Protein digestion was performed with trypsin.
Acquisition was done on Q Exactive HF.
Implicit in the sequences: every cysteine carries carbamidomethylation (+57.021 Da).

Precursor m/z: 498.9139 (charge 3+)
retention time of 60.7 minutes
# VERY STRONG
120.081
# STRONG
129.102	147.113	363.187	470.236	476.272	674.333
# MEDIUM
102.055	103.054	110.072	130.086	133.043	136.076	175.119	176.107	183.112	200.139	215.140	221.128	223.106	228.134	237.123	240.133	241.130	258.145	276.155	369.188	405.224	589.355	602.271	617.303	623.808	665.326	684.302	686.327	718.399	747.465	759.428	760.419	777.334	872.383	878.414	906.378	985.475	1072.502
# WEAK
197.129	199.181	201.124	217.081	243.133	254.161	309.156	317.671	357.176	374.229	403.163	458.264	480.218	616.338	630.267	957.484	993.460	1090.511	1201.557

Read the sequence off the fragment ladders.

The precursor is at m/z 498.9139, its charge is 3+, and its neutral mass is 1493.720 Da.

y fragments, read from the C-terminus, starting with one water and one proton (19.018):
y1 147.113: +128.095 = K
y2 276.155: +129.042 = E
y3 363.187: +87.032 = S
y4 476.272: +113.085 = L/I
y5 589.355: +113.083 = L/I
y6 718.399: +129.044 = E
y8 993.460: +275.061 = a gap that fits C(+57.02) + D (order open)
y9 1090.511: +97.051 = P
Delta mass, final y ion to intact peptide (MH+): 404.22 = an unread stretch

From the N-terminus, the b series, with one proton (1.007) as its origin:
b(n) 405.224: +404.217 = an unread stretch
b(n) 617.303: +212.079 = a gap that fits D + P (order open)
b(n) 777.334: +160.031 = C(+57.02)
b(n) 906.378: +129.044 = E

Between the cleavages of b 617.303 and y 993.460, by the precursor mass: 115.03 = tentatively D

So far the sequence reads (404.217 Da)P(115.03 Da)CELLSEK, with masses in place of the unread parts. L stands for leucine or isoleucine, which have the same mass.

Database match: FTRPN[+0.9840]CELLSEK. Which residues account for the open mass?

FTR accounts for the 404.217 gap (calc. 404.217).
N[+0.9840] accounts for the 115.03 gap (calc. 115.027).
Calculated mass 1493.718 Da; observed 1493.720 Da.

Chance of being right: 99%
Peak annotations: 102.055 (imm(E)); 120.081 (imm(F)); 129.102 (y1-H2O); 130.086 (y1-NH3); 133.043 (imm(C(cam))); 147.113 (y1); 183.112 (internal-LS-H2O); 201.124 (internal-LS); 215.140 (internal-EL-CO); 217.081 (internal-SE); 221.128 (a2); 243.133 (internal-EL); 254.161 (internal-RP); 258.145 (y2-H2O); 276.155 (y2); 309.156 (b5²⁺); 363.187 (y3); 369.188 (internal-RPN[+0.9840]); 403.163 (internal-CEL); 405.224 (b3); 458.264 (y4-H2O); 470.236 (internal-TRPN[+0.9840]); 476.272 (y4); 589.355 (y5); 617.303 (b5); 623.808 (y10²⁺); 665.326 (y11-H2O²⁺); 674.333 (y11²⁺); 718.399 (y6); 777.334 (b6); 906.378 (b7); 993.460 (y8); 1072.502 (y9-H2O); 1090.511 (y9); 1201.557 (b10-H2O)